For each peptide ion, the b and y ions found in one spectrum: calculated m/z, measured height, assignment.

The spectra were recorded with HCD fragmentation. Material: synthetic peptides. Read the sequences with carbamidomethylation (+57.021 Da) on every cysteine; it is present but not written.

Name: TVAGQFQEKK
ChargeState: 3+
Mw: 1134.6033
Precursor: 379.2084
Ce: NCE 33
data:
  - {mz: 147.113, intensity: 43, ion: "y1"}
  - {mz: 201.123, intensity: 44, ion: "b2"}
  - {mz: 275.208, intensity: 58, ion: "y2"}
  - {mz: 340.192, intensity: 10, ion: "y5(2+)"}
  - {mz: 404.250, intensity: 21, ion: "y3"}
  - {mz: 432.732, intensity: 53, ion: "y7(2+)"}
  - {mz: 468.251, intensity: 50, ion: "y8(2+)"}
  - {mz: 517.785, intensity: 5, ion: "y9(2+)"}
  - {mz: 532.309, intensity: 28, ion: "y4"}
  - {mz: 679.377, intensity: 100, ion: "y5"}
  - {mz: 807.436, intensity: 10, ion: "y6"}
  - {mz: 864.457, intensity: 37, ion: "y7"}
  - {mz: 935.495, intensity: 9, ion: "y8"}

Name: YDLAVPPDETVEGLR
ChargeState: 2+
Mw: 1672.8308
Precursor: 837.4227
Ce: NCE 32
data:
  - {mz: 175.119, intensity: 10, ion: "y1"}
  - {mz: 279.098, intensity: 7, ion: "b2"}
  - {mz: 288.203, intensity: 3, ion: "y2"}
  - {mz: 345.224, intensity: 5, ion: "y3"}
  - {mz: 392.182, intensity: 12, ion: "b3"}
  - {mz: 463.219, intensity: 8, ion: "b4"}
  - {mz: 508.256, intensity: 4, ion: "y9(2+)"}
  - {mz: 556.783, intensity: 35, ion: "y10(2+)"}
  - {mz: 674.383, intensity: 2, ion: "y6"}
  - {mz: 803.426, intensity: 9, ion: "y7"}
  - {mz: 871.420, intensity: 2, ion: "b8"}
  - {mz: 918.453, intensity: 7, ion: "y8"}
  - {mz: 1015.505, intensity: 11, ion: "y9"}
  - {mz: 1112.558, intensity: 100, ion: "y10"}
  - {mz: 1211.627, intensity: 6, ion: "y11"}
  - {mz: 1282.664, intensity: 3, ion: "y12"}

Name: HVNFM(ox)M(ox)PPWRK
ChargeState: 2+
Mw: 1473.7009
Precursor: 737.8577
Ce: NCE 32
data:
  - {mz: 147.113, intensity: 6, ion: "y1"}
  - {mz: 237.135, intensity: 100, ion: "b2"}
  - {mz: 303.214, intensity: 5, ion: "y2"}
  - {mz: 351.178, intensity: 12, ion: "b3"}
  - {mz: 489.293, intensity: 4, ion: "y3"}
  - {mz: 498.246, intensity: 8, ion: "b4"}
  - {mz: 586.346, intensity: 5, ion: "y4"}
  - {mz: 645.281, intensity: 9, ion: "b5"}
  - {mz: 664.805, intensity: 5, ion: "b10(2+)"}
  - {mz: 669.328, intensity: 4, ion: "y10(2+)"}
  - {mz: 683.399, intensity: 37, ion: "y5"}
  - {mz: 830.434, intensity: 10, ion: "y6"}
  - {mz: 1124.538, intensity: 5, ion: "y8"}
  - {mz: 1238.581, intensity: 31, ion: "y9"}
  - {mz: 1337.649, intensity: 6, ion: "y10"}

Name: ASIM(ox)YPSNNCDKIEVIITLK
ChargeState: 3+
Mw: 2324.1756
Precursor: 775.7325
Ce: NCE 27
data:
  - {mz: 147.113, intensity: 4, ion: "y1"}
  - {mz: 159.076, intensity: 1, ion: "b2"}
  - {mz: 260.197, intensity: 3, ion: "y2"}
  - {mz: 272.160, intensity: 6, ion: "b3"}
  - {mz: 361.245, intensity: 5, ion: "y3"}
  - {mz: 419.196, intensity: 13, ion: "b4"}
  - {mz: 474.329, intensity: 3, ion: "y4"}
  - {mz: 582.259, intensity: 6, ion: "b5"}
  - {mz: 686.481, intensity: 2, ion: "y6"}
  - {mz: 815.524, intensity: 2, ion: "y7"}
  - {mz: 823.943, intensity: 4, ion: "y14(2+)"}
  - {mz: 872.469, intensity: 100, ion: "y15(2+)"}
  - {mz: 954.001, intensity: 49, ion: "y16(2+)"}
  - {mz: 1027.518, intensity: 24, ion: "y17(2+)"}
  - {mz: 1171.730, intensity: 2, ion: "y10"}

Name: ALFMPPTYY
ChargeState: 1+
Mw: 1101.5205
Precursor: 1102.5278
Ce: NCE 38
data:
  - {mz: 182.081, intensity: 5, ion: "y1"}
  - {mz: 185.128, intensity: 37, ion: "b2"}
  - {mz: 332.197, intensity: 21, ion: "b3"}
  - {mz: 345.145, intensity: 44, ion: "y2"}
  - {mz: 446.192, intensity: 5, ion: "y3"}
  - {mz: 543.245, intensity: 38, ion: "y4"}
  - {mz: 640.298, intensity: 100, ion: "y5"}

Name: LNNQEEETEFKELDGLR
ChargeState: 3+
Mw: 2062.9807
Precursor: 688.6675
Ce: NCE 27
data:
  - {mz: 175.119, intensity: 8, ion: "y1"}
  - {mz: 228.134, intensity: 68, ion: "b2"}
  - {mz: 287.171, intensity: 1, ion: "y5(2+)"}
  - {mz: 288.203, intensity: 1, ion: "y2"}
  - {mz: 342.177, intensity: 15, ion: "b3"}
  - {mz: 345.224, intensity: 45, ion: "y3"}
  - {mz: 351.693, intensity: 1, ion: "y6(2+)"}
  - {mz: 415.740, intensity: 9, ion: "y7(2+)"}
  - {mz: 460.251, intensity: 14, ion: "y4"}
  - {mz: 470.236, intensity: 7, ion: "b4"}
  - {mz: 489.274, intensity: 20, ion: "y8(2+)"}
  - {mz: 553.796, intensity: 6, ion: "y9(2+)"}
  - {mz: 573.336, intensity: 15, ion: "y5"}
  - {mz: 599.278, intensity: 4, ion: "b5"}
  - {mz: 604.320, intensity: 22, ion: "y10(2+)"}
  - {mz: 668.841, intensity: 26, ion: "y11(2+)"}
  - {mz: 702.378, intensity: 26, ion: "y6"}
  - {mz: 728.321, intensity: 1, ion: "b6"}
  - {mz: 733.362, intensity: 48, ion: "y12(2+)"}
  - {mz: 746.334, intensity: 1, ion: "b12(2+)"}
  - {mz: 797.883, intensity: 74, ion: "y13(2+)"}
  - {mz: 802.876, intensity: 3, ion: "b13(2+)"}
  - {mz: 830.473, intensity: 9, ion: "y7"}
  - {mz: 857.364, intensity: 1, ion: "b7"}
  - {mz: 861.913, intensity: 29, ion: "y14(2+)"}
  - {mz: 918.934, intensity: 100, ion: "y15(2+)"}
  - {mz: 975.956, intensity: 41, ion: "y16(2+)"}
  - {mz: 977.541, intensity: 8, ion: "y8"}
  - {mz: 1087.454, intensity: 1, ion: "b9"}
  - {mz: 1106.584, intensity: 3, ion: "y9"}
  - {mz: 1207.632, intensity: 4, ion: "y10"}
  - {mz: 1234.522, intensity: 1, ion: "b10"}
  - {mz: 1336.674, intensity: 3, ion: "y11"}
  - {mz: 1465.717, intensity: 2, ion: "y12"}
  - {mz: 1594.760, intensity: 1, ion: "y13"}

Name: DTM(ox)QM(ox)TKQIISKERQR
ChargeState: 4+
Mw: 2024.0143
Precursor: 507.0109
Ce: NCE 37
data:
  - {mz: 175.119, intensity: 34, ion: "y1"}
  - {mz: 217.082, intensity: 21, ion: "b2"}
  - {mz: 230.143, intensity: 12, ion: "y3(2+)"}
  - {mz: 303.178, intensity: 5, ion: "y2"}
  - {mz: 306.182, intensity: 2, ion: "y7(3+)"}
  - {mz: 358.712, intensity: 4, ion: "y5(2+)"}
  - {mz: 364.117, intensity: 2, ion: "b3"}
  - {mz: 386.563, intensity: 2, ion: "y9(3+)"}
  - {mz: 402.228, intensity: 30, ion: "y6(2+)"}
  - {mz: 429.261, intensity: 9, ion: "y10(3+)"}
  - {mz: 458.770, intensity: 74, ion: "y7(2+)"}
  - {mz: 459.279, intensity: 35, ion: "y3"}
  - {mz: 462.944, intensity: 3, ion: "y11(3+)"}
  - {mz: 511.956, intensity: 12, ion: "y12(3+)"}
  - {mz: 515.312, intensity: 81, ion: "y8(2+)"}
  - {mz: 554.642, intensity: 13, ion: "y13(3+)"}
  - {mz: 579.341, intensity: 100, ion: "y9(2+)"}
  - {mz: 588.321, intensity: 2, ion: "y4"}
  - {mz: 603.654, intensity: 17, ion: "y14(3+)"}
  - {mz: 643.389, intensity: 19, ion: "y10(2+)"}
  - {mz: 693.912, intensity: 31, ion: "y11(2+)"}
  - {mz: 719.357, intensity: 8, ion: "b12(2+)"}
  - {mz: 767.430, intensity: 11, ion: "y12(2+)"}
  - {mz: 803.448, intensity: 4, ion: "y6"}
  - {mz: 831.459, intensity: 3, ion: "y13(2+)"}
  - {mz: 916.532, intensity: 2, ion: "y7"}

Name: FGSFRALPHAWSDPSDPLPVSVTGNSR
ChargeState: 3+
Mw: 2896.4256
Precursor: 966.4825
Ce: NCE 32
data:
  - {mz: 175.119, intensity: 6, ion: "y1"}
  - {mz: 205.097, intensity: 1, ion: "b2"}
  - {mz: 262.151, intensity: 2, ion: "y2"}
  - {mz: 292.129, intensity: 1, ion: "b3"}
  - {mz: 390.214, intensity: 3, ion: "b7(2+)"}
  - {mz: 433.215, intensity: 7, ion: "y4"}
  - {mz: 438.740, intensity: 11, ion: "b8(2+)"}
  - {mz: 458.746, intensity: 15, ion: "y9(2+)"}
  - {mz: 507.269, intensity: 55, ion: "b9(2+)"}
  - {mz: 515.288, intensity: 2, ion: "y10(2+)"}
  - {mz: 534.263, intensity: 14, ion: "y5"}
  - {mz: 542.788, intensity: 55, ion: "b10(2+)"}
  - {mz: 563.814, intensity: 2, ion: "y11(2+)"}
  - {mz: 595.299, intensity: 6, ion: "b5"}
  - {mz: 621.328, intensity: 1, ion: "y12(2+)"}
  - {mz: 633.331, intensity: 9, ion: "y6"}
  - {mz: 635.828, intensity: 14, ion: "b11(2+)"}
  - {mz: 666.336, intensity: 7, ion: "b6"}
  - {mz: 679.344, intensity: 13, ion: "b12(2+)"}
  - {mz: 713.370, intensity: 6, ion: "y14(2+)"}
  - {mz: 720.363, intensity: 30, ion: "y7"}
  - {mz: 736.857, intensity: 62, ion: "b13(2+)"}
  - {mz: 779.420, intensity: 53, ion: "b7"}
  - {mz: 785.383, intensity: 3, ion: "b14(2+)"}
  - {mz: 819.432, intensity: 9, ion: "y8"}
  - {mz: 876.473, intensity: 5, ion: "b8"}
  - {mz: 886.413, intensity: 32, ion: "b16(2+)"}
  - {mz: 916.485, intensity: 100, ion: "y9"}
  - {mz: 934.939, intensity: 5, ion: "b17(2+)"}
  - {mz: 991.481, intensity: 7, ion: "b18(2+)"}
  - {mz: 1013.532, intensity: 19, ion: "b9"}
  - {mz: 1029.569, intensity: 7, ion: "y10"}
  - {mz: 1060.014, intensity: 2, ion: "y20(2+)"}
  - {mz: 1084.569, intensity: 14, ion: "b10"}
  - {mz: 1089.542, intensity: 1, ion: "b20(2+)"}
  - {mz: 1126.621, intensity: 91, ion: "y11"}
  - {mz: 1241.648, intensity: 5, ion: "y12"}
  - {mz: 1270.648, intensity: 4, ion: "b11"}
  - {mz: 1328.680, intensity: 5, ion: "y13"}
  - {mz: 1357.680, intensity: 2, ion: "b12"}
  - {mz: 1425.733, intensity: 39, ion: "y14"}
  - {mz: 1472.707, intensity: 23, ion: "b13"}
  - {mz: 1540.760, intensity: 5, ion: "y15"}
  - {mz: 1627.792, intensity: 6, ion: "y16"}
  - {mz: 1771.819, intensity: 5, ion: "b16"}
  - {mz: 1813.871, intensity: 2, ion: "y17"}

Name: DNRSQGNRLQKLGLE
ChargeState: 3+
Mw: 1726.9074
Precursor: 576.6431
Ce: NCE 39
data:
  - {mz: 148.060, intensity: 87, ion: "y1"}
  - {mz: 230.077, intensity: 6, ion: "b2"}
  - {mz: 261.145, intensity: 27, ion: "y2"}
  - {mz: 318.166, intensity: 3, ion: "y3"}
  - {mz: 386.178, intensity: 11, ion: "b3"}
  - {mz: 431.250, intensity: 2, ion: "y4"}
  - {mz: 464.721, intensity: 23, ion: "b8(2+)"}
  - {mz: 473.210, intensity: 5, ion: "b4"}
  - {mz: 521.263, intensity: 11, ion: "b9(2+)"}
  - {mz: 559.345, intensity: 5, ion: "y5"}
  - {mz: 585.292, intensity: 53, ion: "b10(2+)"}
  - {mz: 601.269, intensity: 5, ion: "b5"}
  - {mz: 649.340, intensity: 100, ion: "b11(2+)"}
  - {mz: 705.882, intensity: 22, ion: "b12(2+)"}
  - {mz: 734.392, intensity: 57, ion: "b13(2+)"}
  - {mz: 772.333, intensity: 4, ion: "b7"}
  - {mz: 790.934, intensity: 7, ion: "b14(2+)"}
  - {mz: 1169.577, intensity: 4, ion: "b10"}

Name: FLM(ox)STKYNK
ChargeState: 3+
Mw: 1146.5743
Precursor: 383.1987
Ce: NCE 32
data:
  - {mz: 147.113, intensity: 50, ion: "y1"}
  - {mz: 212.613, intensity: 1, ion: "y3(2+)"}
  - {mz: 261.156, intensity: 60, ion: "y2"}
  - {mz: 261.160, intensity: 60, ion: "b2"}
  - {mz: 276.661, intensity: 3, ion: "y4(2+)"}
  - {mz: 327.184, intensity: 7, ion: "y5(2+)"}
  - {mz: 362.689, intensity: 1, ion: "b6(2+)"}
  - {mz: 370.701, intensity: 21, ion: "y6(2+)"}
  - {mz: 408.195, intensity: 8, ion: "b3"}
  - {mz: 424.219, intensity: 80, ion: "y3"}
  - {mz: 444.218, intensity: 71, ion: "y7(2+)"}
  - {mz: 444.220, intensity: 71, ion: "b7(2+)"}
  - {mz: 500.760, intensity: 30, ion: "y8(2+)"}
  - {mz: 552.314, intensity: 29, ion: "y4"}
  - {mz: 596.275, intensity: 3, ion: "b5"}
  - {mz: 653.362, intensity: 31, ion: "y5"}
  - {mz: 724.370, intensity: 5, ion: "b6"}
  - {mz: 740.394, intensity: 100, ion: "y6"}
  - {mz: 887.429, intensity: 17, ion: "y7"}
  - {mz: 887.433, intensity: 17, ion: "b7"}

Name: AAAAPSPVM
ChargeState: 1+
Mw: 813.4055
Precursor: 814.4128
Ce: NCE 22
data:
  - {mz: 214.119, intensity: 3, ion: "b3"}
  - {mz: 285.156, intensity: 10, ion: "b4"}
  - {mz: 346.180, intensity: 23, ion: "y3"}
  - {mz: 382.208, intensity: 4, ion: "b5"}
  - {mz: 433.212, intensity: 2, ion: "y4"}
  - {mz: 469.241, intensity: 21, ion: "b6"}
  - {mz: 530.264, intensity: 100, ion: "y5"}
  - {mz: 566.293, intensity: 1, ion: "b7"}
  - {mz: 601.301, intensity: 20, ion: "y6"}
  - {mz: 665.362, intensity: 24, ion: "b8"}
  - {mz: 672.339, intensity: 7, ion: "y7"}
  - {mz: 743.376, intensity: 1, ion: "y8"}

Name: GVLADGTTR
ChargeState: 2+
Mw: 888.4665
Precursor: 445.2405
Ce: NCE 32
data:
  - {mz: 157.097, intensity: 35, ion: "b2"}
  - {mz: 175.119, intensity: 6, ion: "y1"}
  - {mz: 270.181, intensity: 33, ion: "b3"}
  - {mz: 341.218, intensity: 3, ion: "b4"}
  - {mz: 367.196, intensity: 3, ion: "y7(2+)"}
  - {mz: 377.214, intensity: 3, ion: "y3"}
  - {mz: 434.236, intensity: 59, ion: "y4"}
  - {mz: 549.263, intensity: 77, ion: "y5"}
  - {mz: 614.314, intensity: 1, ion: "b7"}
  - {mz: 620.300, intensity: 100, ion: "y6"}
  - {mz: 715.362, intensity: 12, ion: "b8"}
  - {mz: 733.384, intensity: 57, ion: "y7"}

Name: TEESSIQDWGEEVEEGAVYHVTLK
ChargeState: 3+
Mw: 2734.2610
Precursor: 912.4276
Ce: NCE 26
data:
  - {mz: 147.113, intensity: 9, ion: "y1"}
  - {mz: 231.098, intensity: 100, ion: "b2"}
  - {mz: 360.140, intensity: 42, ion: "b3"}
  - {mz: 361.245, intensity: 18, ion: "y3"}
  - {mz: 447.172, intensity: 14, ion: "b4"}
  - {mz: 460.313, intensity: 7, ion: "y4"}
  - {mz: 465.774, intensity: 5, ion: "y8(2+)"}
  - {mz: 534.204, intensity: 6, ion: "b5"}
  - {mz: 597.372, intensity: 14, ion: "y5"}
  - {mz: 647.288, intensity: 9, ion: "b6"}
  - {mz: 672.862, intensity: 6, ion: "y12(2+)"}
  - {mz: 737.383, intensity: 9, ion: "y13(2+)"}
  - {mz: 760.435, intensity: 26, ion: "y6"}
  - {mz: 775.347, intensity: 7, ion: "b7"}
  - {mz: 801.904, intensity: 9, ion: "y14(2+)"}
  - {mz: 830.415, intensity: 28, ion: "y15(2+)"}
  - {mz: 859.504, intensity: 15, ion: "y7"}
  - {mz: 923.455, intensity: 54, ion: "y16(2+)"}
  - {mz: 930.541, intensity: 7, ion: "y8"}
  - {mz: 980.968, intensity: 66, ion: "y17(2+)"}
  - {mz: 987.562, intensity: 37, ion: "y9"}
  - {mz: 1044.997, intensity: 85, ion: "y18(2+)"}
  - {mz: 1076.453, intensity: 7, ion: "b9"}
  - {mz: 1101.539, intensity: 44, ion: "y19(2+)"}
  - {mz: 1116.605, intensity: 27, ion: "y10"}
  - {mz: 1145.055, intensity: 39, ion: "y20(2+)"}
  - {mz: 1188.571, intensity: 74, ion: "y21(2+)"}
  - {mz: 1245.647, intensity: 36, ion: "y11"}
  - {mz: 1253.093, intensity: 78, ion: "y22(2+)"}
  - {mz: 1344.716, intensity: 9, ion: "y12"}
  - {mz: 1473.758, intensity: 8, ion: "y13"}
  - {mz: 1659.822, intensity: 11, ion: "y15"}
  - {mz: 1960.929, intensity: 5, ion: "y17"}